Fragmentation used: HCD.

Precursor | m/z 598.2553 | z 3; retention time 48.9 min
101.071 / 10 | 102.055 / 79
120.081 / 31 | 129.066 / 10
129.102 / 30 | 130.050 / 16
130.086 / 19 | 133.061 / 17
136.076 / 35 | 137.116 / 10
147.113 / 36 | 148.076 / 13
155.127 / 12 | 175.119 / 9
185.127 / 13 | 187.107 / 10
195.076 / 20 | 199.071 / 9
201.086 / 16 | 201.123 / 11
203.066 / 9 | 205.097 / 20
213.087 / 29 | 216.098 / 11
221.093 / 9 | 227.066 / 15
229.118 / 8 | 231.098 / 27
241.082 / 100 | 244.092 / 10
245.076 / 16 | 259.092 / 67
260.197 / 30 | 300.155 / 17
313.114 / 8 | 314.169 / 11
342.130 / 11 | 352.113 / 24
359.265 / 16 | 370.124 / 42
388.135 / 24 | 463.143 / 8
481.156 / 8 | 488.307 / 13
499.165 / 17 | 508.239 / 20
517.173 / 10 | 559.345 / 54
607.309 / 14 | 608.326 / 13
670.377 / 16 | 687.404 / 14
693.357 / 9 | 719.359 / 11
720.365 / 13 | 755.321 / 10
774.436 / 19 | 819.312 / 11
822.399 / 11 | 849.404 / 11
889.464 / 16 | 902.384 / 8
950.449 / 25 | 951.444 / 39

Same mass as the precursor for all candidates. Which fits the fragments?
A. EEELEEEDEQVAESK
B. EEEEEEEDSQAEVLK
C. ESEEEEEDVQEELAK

Option: B; peptide: EEEEEEEDSQAEVLK. How many b and y ions does each candidate match? 3 for A, 11 for B and 1 for C.

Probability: 0.90
Fragment ions:
| m/z | ion |
|---|---|
| 147.11 | y1 |
| 260.20 | y2 |
| 359.27 | y3 |
| 488.31 | y4 |
| 559.35 | y5 |
| 687.40 | y6 |
| 774.44 | y7 |
| 889.46 | y8 |
| 259.09 | b2 |
| 388.14 | b3 |
| 517.17 | b4 |
| 129.10 | y1-H2O |
| 130.09 | y1-NH3 |
| 670.38 | y6-NH3 |
| 241.08 | b2-H2O |
| 370.12 | b3-H2O |
| 499.17 | b4-H2O |
| 102.06 | a1 |
| 231.10 | a2 |
| 201.09 | internal AE |
| 201.12 | internal EV-CO |
| 203.07 | internal DS |
| 216.10 | internal SQ |
| 227.07 | internal ED-H2O |
| 229.12 | internal EV |
| 245.08 | internal ED |
| 300.16 | internal AEV |
| 101.07 | imm. Q |